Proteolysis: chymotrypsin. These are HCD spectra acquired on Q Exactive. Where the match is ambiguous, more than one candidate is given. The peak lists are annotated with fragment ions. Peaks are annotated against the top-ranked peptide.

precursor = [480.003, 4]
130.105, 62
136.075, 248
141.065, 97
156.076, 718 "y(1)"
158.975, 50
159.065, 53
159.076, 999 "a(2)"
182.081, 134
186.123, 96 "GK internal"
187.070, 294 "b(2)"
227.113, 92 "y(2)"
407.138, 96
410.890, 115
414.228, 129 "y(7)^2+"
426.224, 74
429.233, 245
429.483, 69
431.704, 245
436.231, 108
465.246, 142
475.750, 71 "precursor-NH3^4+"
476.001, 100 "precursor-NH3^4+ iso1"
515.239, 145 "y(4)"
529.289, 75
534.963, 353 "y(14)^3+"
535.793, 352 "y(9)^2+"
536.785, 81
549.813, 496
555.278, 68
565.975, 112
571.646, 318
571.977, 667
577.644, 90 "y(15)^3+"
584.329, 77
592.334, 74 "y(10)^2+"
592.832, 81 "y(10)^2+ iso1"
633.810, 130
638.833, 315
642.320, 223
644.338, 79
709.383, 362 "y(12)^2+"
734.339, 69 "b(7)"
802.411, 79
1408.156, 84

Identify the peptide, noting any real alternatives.
DAQGKSFIKDALKC(cam)KAH, probability 99%

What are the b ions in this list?
b2 and b7.

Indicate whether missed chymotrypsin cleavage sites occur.
The enzyme failed to cut after F7 and L12, giving a count of 2.

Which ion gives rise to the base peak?
Ion a(2) is the peak at m/z 159.076: the first 2 residues (DA), charge 1+, minus CO.

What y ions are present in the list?
y1, y2, y4, y7, y9, y10, y12, y14 and y15.